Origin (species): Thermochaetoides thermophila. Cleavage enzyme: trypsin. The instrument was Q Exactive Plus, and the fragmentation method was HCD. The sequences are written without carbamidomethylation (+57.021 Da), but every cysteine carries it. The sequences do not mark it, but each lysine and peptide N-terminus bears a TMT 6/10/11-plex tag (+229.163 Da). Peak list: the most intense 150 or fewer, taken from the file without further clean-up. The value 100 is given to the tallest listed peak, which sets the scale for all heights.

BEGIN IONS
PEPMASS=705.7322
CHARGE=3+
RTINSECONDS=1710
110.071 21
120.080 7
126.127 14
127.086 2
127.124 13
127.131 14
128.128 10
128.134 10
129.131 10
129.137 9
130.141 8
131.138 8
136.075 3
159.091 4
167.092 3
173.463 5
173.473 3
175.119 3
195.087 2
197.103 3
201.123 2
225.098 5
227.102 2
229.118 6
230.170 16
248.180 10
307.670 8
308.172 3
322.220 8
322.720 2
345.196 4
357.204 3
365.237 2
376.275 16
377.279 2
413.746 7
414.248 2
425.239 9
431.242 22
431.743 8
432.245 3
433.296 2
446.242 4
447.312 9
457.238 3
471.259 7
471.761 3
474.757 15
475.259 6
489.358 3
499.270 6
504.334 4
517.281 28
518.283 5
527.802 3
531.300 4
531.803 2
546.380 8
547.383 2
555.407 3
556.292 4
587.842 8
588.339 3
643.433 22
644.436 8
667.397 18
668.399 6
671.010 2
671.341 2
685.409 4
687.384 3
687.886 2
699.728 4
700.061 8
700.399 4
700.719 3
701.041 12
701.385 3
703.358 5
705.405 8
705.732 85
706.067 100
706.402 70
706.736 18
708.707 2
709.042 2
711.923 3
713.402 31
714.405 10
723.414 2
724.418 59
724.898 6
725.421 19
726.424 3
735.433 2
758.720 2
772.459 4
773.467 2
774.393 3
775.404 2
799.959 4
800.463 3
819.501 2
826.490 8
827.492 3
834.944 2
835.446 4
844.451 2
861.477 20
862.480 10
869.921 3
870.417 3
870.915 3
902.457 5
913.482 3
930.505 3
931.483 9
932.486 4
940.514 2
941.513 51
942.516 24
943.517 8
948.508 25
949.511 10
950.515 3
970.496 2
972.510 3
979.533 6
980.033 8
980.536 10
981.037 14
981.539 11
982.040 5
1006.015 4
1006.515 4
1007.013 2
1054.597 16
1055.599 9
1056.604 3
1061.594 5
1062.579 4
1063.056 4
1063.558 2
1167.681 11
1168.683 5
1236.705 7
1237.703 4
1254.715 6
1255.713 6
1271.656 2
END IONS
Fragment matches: no ion series assigned
Putative IDs: none found
Measured neutral mass: 2114.175 Da